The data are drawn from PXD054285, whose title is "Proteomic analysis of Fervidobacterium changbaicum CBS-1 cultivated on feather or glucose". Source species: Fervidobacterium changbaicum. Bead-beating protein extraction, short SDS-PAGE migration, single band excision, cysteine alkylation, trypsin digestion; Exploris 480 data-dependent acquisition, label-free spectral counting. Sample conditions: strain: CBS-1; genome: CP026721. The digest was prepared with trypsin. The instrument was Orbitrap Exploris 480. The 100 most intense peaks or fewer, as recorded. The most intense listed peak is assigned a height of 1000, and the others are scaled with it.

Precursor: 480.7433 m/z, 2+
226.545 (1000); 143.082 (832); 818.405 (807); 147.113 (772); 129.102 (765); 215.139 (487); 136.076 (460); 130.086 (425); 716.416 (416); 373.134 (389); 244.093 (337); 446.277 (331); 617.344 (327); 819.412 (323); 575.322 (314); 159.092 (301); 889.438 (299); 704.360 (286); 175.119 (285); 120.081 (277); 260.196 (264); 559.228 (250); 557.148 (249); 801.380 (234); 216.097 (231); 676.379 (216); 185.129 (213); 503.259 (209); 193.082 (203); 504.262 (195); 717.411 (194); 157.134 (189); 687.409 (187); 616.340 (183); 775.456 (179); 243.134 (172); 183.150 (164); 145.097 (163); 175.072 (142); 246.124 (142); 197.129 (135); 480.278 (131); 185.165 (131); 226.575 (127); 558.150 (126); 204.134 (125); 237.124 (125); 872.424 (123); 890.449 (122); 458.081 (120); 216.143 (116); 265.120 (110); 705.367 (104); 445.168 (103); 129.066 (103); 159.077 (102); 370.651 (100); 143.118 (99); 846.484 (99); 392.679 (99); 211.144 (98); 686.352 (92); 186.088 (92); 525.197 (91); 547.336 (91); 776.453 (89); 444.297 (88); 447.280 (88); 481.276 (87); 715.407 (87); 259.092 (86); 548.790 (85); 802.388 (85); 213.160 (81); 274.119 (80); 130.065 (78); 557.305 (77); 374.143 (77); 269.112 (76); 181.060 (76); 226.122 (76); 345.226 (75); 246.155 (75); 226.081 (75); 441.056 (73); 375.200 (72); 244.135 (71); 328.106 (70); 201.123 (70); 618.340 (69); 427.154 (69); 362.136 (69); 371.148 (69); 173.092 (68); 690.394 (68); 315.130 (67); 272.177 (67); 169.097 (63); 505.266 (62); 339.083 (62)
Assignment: AANEEWIK (secure, 99%)
Formula: C43H65N11O14 | Theoretical neutral mass: 959.4712 Da | Cleavages seen: 7 of 7 | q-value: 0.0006 | Observed mass: 959.472 Da | Residues the ladder does not order: none
Annotation:
147.11,y1
260.20,y2
446.28,y3
575.32,y4
704.36,y5
818.41,y6
889.44,y7
143.08,b2
129.10,y1-H2O
130.09,y1-NH3
557.31,y4-H2O
686.35,y5-H2O
801.38,y6-NH3
872.42,y7-NH3
315.13,internal-ANE
373.13,internal-NEE
159.09,imm W
447.28,y3 M+1
705.37,y5 M+1
802.39,y6-NH3 M+1
819.41,y6 M+1
890.45,y7 M+1